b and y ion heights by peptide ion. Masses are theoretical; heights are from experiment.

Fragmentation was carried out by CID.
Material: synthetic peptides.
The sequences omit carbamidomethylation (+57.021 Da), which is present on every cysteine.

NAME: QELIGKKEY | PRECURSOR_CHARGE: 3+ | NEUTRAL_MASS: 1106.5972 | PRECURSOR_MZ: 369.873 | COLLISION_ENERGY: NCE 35
ProductMz,I(rel),annotation
182.081,6,y1+
220.113,1,y3++
258.108,2,b2+
284.160,2,y4++
311.124,1,y2+
312.671,100,y5++
335.200,1,b6++
369.213,8,y6++
399.248,1,b7++
425.755,46,y7++
439.219,13,y3+
463.769,14,b8++
484.277,1,b4+
490.277,7,y8++
541.298,1,b5+
567.314,3,y4+
624.335,11,y5+
737.419,1,y6+
850.503,1,y7+
//

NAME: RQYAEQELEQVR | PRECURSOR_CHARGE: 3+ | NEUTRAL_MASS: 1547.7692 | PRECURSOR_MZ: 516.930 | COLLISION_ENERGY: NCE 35
ProductMz,I(rel),annotation
175.119,13,y1+
224.619,1,b3++
260.137,4,b4++
266.148,3,y4++
274.187,15,y2+
285.167,4,b2+
322.690,26,y5++
324.659,11,b5++
387.211,9,y6++
388.688,24,b6++
402.246,41,y3+
448.230,9,b3+
451.241,22,y7++
453.209,62,b7++
509.751,83,b8++
519.267,1,b4+
531.289,100,y4+
574.273,38,b9++
632.812,2,y10++
638.302,23,b10++
644.373,51,y5+
648.310,26,b5+
687.836,41,b11++
773.415,23,y6+
776.369,11,b6+
901.474,2,y7+
905.411,24,b7+
1018.495,4,b8+
1030.516,1,y8+
1147.538,1,b9+
1275.596,1,b10+
//

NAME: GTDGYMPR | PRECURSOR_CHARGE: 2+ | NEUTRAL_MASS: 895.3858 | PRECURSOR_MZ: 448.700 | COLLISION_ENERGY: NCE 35
ProductMz,I(rel),annotation
159.076,24,b2+
175.119,6,y1+
272.172,59,y2+
274.103,10,b3+
312.152,1,y5++
331.125,18,b4+
369.666,32,y6++
403.212,94,y3+
420.189,11,y7++
494.188,41,b5+
566.276,36,y4+
623.297,51,y5+
625.229,31,b6+
722.281,4,b7+
738.324,100,y6+
//

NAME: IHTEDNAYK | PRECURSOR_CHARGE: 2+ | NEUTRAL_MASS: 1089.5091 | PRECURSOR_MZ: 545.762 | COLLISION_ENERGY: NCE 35
ProductMz,I(rel),annotation
241.124,1,b4++
248.132,1,y4++
251.150,41,b2+
310.176,2,y2+
352.198,5,b3+
355.659,1,b6++
370.167,1,y6++
381.213,1,y3+
391.177,1,b7++
420.690,1,y7++
472.709,1,b8++
481.241,3,b4+
489.220,51,y8++
495.256,10,y4+
596.267,7,b5+
610.283,3,y5+
710.310,1,b6+
739.326,11,y6+
781.348,3,b7+
840.373,100,y7+
944.411,5,b8+
977.432,1,y8+
//

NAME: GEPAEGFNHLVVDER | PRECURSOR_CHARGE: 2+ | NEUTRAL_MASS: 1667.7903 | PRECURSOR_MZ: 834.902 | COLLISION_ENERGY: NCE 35
ProductMz,I(rel),annotation
284.124,1,b3+
304.162,21,y2+
355.161,1,b4+
419.188,4,y3+
434.238,1,y7++
470.201,1,b9++
484.204,2,b5+
491.259,1,y8++
518.257,7,y4+
526.743,1,b10++
541.225,1,b6+
564.793,1,y9++
576.278,1,b11++
593.304,5,y10++
617.325,9,y5+
657.826,5,y11++
688.294,2,b7+
693.344,1,y12++
730.409,6,y6+
741.870,100,y13++
747.847,1,b14++
802.337,1,b8+
806.392,1,y14++
867.468,7,y7+
939.396,3,b9+
981.511,9,y8+
1052.480,7,b10+
1128.580,4,y9+
1151.548,8,b11+
1185.601,16,y10+
1250.616,6,b12+
1314.644,3,y11+
1365.643,25,b13+
1385.681,1,y12+
1482.734,1,y13+
1494.686,2,b14+
//

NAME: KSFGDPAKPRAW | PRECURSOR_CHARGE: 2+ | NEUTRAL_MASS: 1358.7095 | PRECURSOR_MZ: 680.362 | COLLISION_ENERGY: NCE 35
ProductMz,I(rel),annotation
205.097,1,y1+
216.134,1,b2+
276.134,1,y2+
352.174,1,b7++
363.203,1,b3+
413.240,6,y7++
416.222,1,b8++
420.224,1,b4+
432.235,1,y3+
470.754,1,y8++
499.264,3,y9++
529.288,30,y4+
535.251,55,b5+
542.799,2,b10++
572.799,16,y10++
578.317,12,b11++
616.315,39,y11++
632.304,1,b6+
657.383,6,y5+
703.341,3,b7+
728.420,2,y6+
825.473,100,y7+
831.436,11,b8+
928.489,1,b9+
940.500,3,y8+
997.521,3,y9+
1084.590,1,b10+
1144.590,3,y10+
1155.627,1,b11+
1231.622,3,y11+
//

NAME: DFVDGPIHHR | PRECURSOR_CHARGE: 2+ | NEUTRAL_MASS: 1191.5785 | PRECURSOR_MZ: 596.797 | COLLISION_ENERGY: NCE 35
ProductMz,I(rel),annotation
175.119,5,y1+
263.103,30,b2+
312.178,20,y2+
330.190,2,y5++
358.701,47,y6++
362.171,11,b3+
416.215,14,y7++
449.237,21,y3+
465.749,26,y8++
477.198,22,b4+
509.741,1,b9++
534.219,3,b5+
539.283,44,y9++
562.321,3,y4+
631.272,1,b6+
659.374,15,y5+
716.395,100,y6+
744.356,4,b7+
831.422,36,y7+
881.415,17,b8+
930.490,7,y8+
1018.474,10,b9+
//

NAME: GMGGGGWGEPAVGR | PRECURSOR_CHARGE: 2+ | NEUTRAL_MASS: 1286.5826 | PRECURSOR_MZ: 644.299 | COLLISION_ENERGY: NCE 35
ProductMz,I(rel),annotation
189.069,1,b2+
232.140,18,y2+
246.091,1,b3+
303.112,1,b4+
331.209,5,y3+
343.185,1,y7++
360.134,2,b5+
402.246,2,y4+
417.155,4,b6+
436.225,1,y8++
464.735,1,y9++
493.246,1,y10++
499.299,100,y5+
521.757,5,y11++
550.268,32,y12++
603.234,17,b7+
615.788,5,y13++
628.341,15,y6+
660.256,2,b8+
685.363,90,y7+
789.298,30,b9+
871.442,19,y8+
886.351,1,b10+
928.464,12,y9+
957.388,5,b11+
985.485,7,y10+
1042.506,2,y11+
1056.457,28,b12+
1099.528,7,y12+
1113.478,2,b13+
//

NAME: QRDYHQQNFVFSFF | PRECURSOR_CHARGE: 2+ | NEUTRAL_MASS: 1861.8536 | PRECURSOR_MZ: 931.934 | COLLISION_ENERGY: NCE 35
ProductMz,I(rel),annotation
285.167,2,b2+
313.155,8,y2+
400.187,19,y3+
400.194,19,b3+
547.255,18,y4+
563.257,13,b4+
609.276,20,b9++
646.324,19,y5+
658.810,34,b10++
700.316,29,b5+
732.341,100,y11++
732.344,100,b11++
775.860,38,b12++
793.392,21,y6+
828.375,33,b6+
849.395,82,b13++
867.905,48,y13++
907.435,16,y7+
956.433,23,b7+
1035.493,16,y8+
1163.552,18,y9+
1217.545,20,b9+
1300.611,25,y10+
1316.613,39,b10+
1463.674,13,y11+
1463.682,13,b11+
1550.714,2,b12+
1578.701,1,y12+
1697.782,1,b13+
1734.802,1,y13+
//

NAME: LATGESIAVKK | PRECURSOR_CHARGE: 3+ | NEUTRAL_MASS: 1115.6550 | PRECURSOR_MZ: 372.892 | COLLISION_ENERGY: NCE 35
ProductMz,I(rel),annotation
147.113,1,y1+
185.128,11,b2+
187.642,1,y3++
223.160,2,y4++
275.208,1,y2+
279.702,1,y5++
286.176,1,b3+
323.218,2,y6++
343.198,1,b4+
374.276,1,y3+
387.740,1,y7++
416.250,6,y8++
445.313,6,y4+
466.774,100,y9++
472.240,1,b5+
485.782,1,b10++
502.293,16,y10++
558.397,1,y5+
559.272,1,b6+
645.429,1,y6+
672.356,1,b7+
743.393,1,b8+
774.472,1,y7+
831.493,1,y8+
842.462,1,b9+
//